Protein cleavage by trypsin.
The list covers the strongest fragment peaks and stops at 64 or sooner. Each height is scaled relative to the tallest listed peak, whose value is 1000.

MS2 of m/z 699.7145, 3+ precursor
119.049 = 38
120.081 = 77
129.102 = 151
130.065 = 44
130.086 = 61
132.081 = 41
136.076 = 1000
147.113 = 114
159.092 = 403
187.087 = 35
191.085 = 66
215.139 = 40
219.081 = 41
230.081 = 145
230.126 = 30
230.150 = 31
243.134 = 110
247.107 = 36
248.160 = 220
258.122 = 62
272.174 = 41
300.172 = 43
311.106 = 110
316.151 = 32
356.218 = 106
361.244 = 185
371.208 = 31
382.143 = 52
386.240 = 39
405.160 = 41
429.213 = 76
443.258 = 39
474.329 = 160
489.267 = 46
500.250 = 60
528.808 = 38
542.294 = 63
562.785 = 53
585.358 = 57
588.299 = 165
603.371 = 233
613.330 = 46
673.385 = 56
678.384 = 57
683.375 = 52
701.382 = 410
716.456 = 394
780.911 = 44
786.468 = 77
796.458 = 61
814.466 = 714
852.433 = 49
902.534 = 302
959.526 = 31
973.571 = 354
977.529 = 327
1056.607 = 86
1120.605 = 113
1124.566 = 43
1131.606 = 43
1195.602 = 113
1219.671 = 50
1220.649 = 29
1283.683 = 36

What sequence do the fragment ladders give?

A precursor at m/z 699.7145 with charge 3+ means a neutral mass of 2096.122 Da.

y ladder from the C-terminus, baseline water + proton = 19.018:
y1 147.113: +128.095 = K
y2 248.160: +101.047 = T
y3 361.244: +113.084 = L/I
y4 474.329: +113.085 = L/I
y5 603.371: +129.042 = E
y6 716.456: +113.085 = L/I
y7 902.534: +186.078 = W
y8 973.571: +71.037 = A
y9 1120.605: +147.034 = M(+15.99)
Interval from the last y ion to the full peptide (MH+): 976.52 = a gap, left open

From a start of one proton (1.007), the b ions read from the N-terminal end:
b? 386.240: +385.233 = a gap, left open
b? 588.299: +202.059 = a gap that may be A + M, or D + S (this step gives no order)
b? 701.382: +113.083 = L/I
b? 814.466: +113.084 = L/I
b? 977.529: +163.063 = Y
b? 1124.566: +147.037 = M(+15.99)
b? 1195.602: +71.036 = A

These steps get as far as <385.233><202.059>LLYM[Oxidation]AWLELLTK, leaving the gaps open. Read L as L or I.

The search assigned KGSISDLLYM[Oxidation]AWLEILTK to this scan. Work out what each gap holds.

- KGSI: calculated 385.233, observed 385.233
- SD: calculated 202.059, observed 202.059
The whole peptide comes to 2096.123 Da, against 2096.122 measured.

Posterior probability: 99%
Ions assigned:
- y1-H2O, 129.10
- y1-NH3, 130.09
- imm(Y), 136.08
- y1, 147.11
- imm(W), 159.09
- int(M[Oxidation]A-CO), 191.09
- int(LT), 215.14
- int(M[Oxidation]A), 219.08
- int(AW-CO), 230.13
- y2-H2O, 230.15
- int(LE), 243.13
- y2, 248.16
- int(AW), 258.12
- int(WL-CO), 272.17
- int(WL), 300.17
- int(YM[Oxidation]), 311.11
- int(ISD), 316.15
- int(LEI), 356.22
- y3, 361.24
- int(AWL), 371.21
- int(YM[Oxidation]A), 382.14
- b4, 386.24
- int(M[Oxidation]AW), 405.16
- int(WLE), 429.21
- y7-NH3^2+, 443.26
- y4, 474.33
- b9^2+, 489.27
- int(AWLE), 500.25
- int(WLEI), 542.29
- b10^2+, 562.79
- y5-H2O, 585.36
- b6, 588.30
- y5, 603.37
- a7, 673.39
- precursor-CH4SO^3+, 678.38
- b7-H2O, 683.38
- b7, 701.38
- y6, 716.46
- a8, 786.47
- b8-H2O, 796.46
- b8, 814.47
- y7, 902.53
- b9-H2O, 959.53
- y8, 973.57
- b9, 977.53
- y9-CH4SO, 1056.61
- y9, 1120.61
- b10, 1124.57
- b11-CH4SO, 1131.61
- b11, 1195.60
- y10-CH4SO, 1219.67